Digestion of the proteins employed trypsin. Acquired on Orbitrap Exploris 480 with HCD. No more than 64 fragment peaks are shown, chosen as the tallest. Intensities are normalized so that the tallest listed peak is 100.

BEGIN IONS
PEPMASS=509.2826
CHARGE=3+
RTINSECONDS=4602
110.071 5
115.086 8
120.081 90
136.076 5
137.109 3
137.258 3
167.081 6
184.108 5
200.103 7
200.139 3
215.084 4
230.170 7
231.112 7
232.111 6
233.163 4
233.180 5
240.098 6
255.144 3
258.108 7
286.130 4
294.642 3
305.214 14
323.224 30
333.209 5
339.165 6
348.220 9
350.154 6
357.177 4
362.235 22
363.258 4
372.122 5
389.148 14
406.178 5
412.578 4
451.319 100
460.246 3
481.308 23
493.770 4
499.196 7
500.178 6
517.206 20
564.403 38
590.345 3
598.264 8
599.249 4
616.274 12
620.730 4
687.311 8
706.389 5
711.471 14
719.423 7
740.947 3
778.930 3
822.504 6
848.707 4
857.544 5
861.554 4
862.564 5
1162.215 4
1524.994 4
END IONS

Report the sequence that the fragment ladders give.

Given a precursor m/z of 509.2826 and a charge of 3+, the neutral mass equals 1524.826 Da.

y series, read from the C-terminus, beginning at water plus a proton (19.018):
y1 451.319: +432.301 = K(+304.21)
y2 564.403: +113.084 = L/I
y3 711.471: +147.068 = F
The gap from the last y ion to the whole peptide (MH+) is 814.36, which corresponds to a gap of unknown composition

With a proton (1.007) as the starting point, the b ladder from the N-terminus reads:
b 389.148: +388.141 = a gap of unknown composition
b 517.206: +128.058 = Q
b 616.274: +99.068 = V
b 687.311: +71.037 = A

From b 687.311, y 711.471 and the neutral mass: 128.06 = Q

Sequence with mass gaps: {388.141}QVAQFLK(+304.21). Each L may be isoleucine.

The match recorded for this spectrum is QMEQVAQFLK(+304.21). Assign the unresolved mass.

388.141 Da is QME, whose residues add up to 388.142.
The whole peptide comes to 1524.829 Da, against 1524.826 measured.

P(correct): 95%
Annotation: 120.081 immonium F, 200.103 internal AQ, 232.111 a2, 240.098 internal EQ-H2O, 258.108 internal EQ, 305.214 intact tag, 339.165 internal EQV-H2O, 357.177 internal EQV, 372.122 b3-NH3, 389.148 b3, 451.319 y1, 499.196 b4-H2O, 500.178 b4-NH3, 517.206 b4, 564.403 y2, 598.264 b5-H2O, 599.249 b5-NH3, 616.274 b5, 687.311 b6, 711.471 y3, 822.504 y4-NH3